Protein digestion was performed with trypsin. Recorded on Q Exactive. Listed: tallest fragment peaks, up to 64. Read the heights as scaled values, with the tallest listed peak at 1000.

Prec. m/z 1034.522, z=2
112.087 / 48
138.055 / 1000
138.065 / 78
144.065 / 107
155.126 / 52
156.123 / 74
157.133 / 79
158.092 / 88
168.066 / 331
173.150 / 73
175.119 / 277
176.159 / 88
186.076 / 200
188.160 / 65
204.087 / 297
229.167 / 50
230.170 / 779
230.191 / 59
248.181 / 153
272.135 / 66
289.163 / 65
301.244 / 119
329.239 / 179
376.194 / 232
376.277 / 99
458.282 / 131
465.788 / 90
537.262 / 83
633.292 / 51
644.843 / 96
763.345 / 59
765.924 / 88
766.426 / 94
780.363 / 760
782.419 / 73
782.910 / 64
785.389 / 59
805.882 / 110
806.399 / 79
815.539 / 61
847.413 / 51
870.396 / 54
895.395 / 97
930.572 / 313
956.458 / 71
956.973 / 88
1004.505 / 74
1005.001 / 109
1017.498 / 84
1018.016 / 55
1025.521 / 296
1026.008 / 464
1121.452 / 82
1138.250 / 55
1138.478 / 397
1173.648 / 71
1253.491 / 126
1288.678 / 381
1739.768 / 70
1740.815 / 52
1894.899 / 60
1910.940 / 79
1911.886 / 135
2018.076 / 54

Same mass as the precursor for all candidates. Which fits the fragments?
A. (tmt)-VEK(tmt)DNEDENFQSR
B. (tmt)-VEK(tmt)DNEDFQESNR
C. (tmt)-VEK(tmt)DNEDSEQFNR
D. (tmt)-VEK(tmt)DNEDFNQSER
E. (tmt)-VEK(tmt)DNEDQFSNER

Choice B, (tmt)-VEK(tmt)DNEDFQESNR. The b and y ion matches total 14 for A, 18 for B, 15 for C, 15 for D and 15 for E.

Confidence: 99%
Explained peaks: 112.087 Imm-R-NH3; 158.092 y1-NH3; 175.119 y1; 230.170 tag ion; 272.135 y2-NH3; 289.163 y2; 301.244 a1; 329.239 b1; 376.194 y3; 458.282 b2; 633.292 y5; 644.843 b7++; 763.345 y6-NH3; 780.363 y6; 782.419 b9++; 805.882 y11++; 815.539 b3; 870.396 y12++; 895.395 y7; 930.572 b4; 1025.521 precursor-H2O++; 1026.008 precursor-NH3++; 1121.452 y9-NH3; 1138.478 y9; 1173.648 b6; 1253.491 y10; 1288.678 b7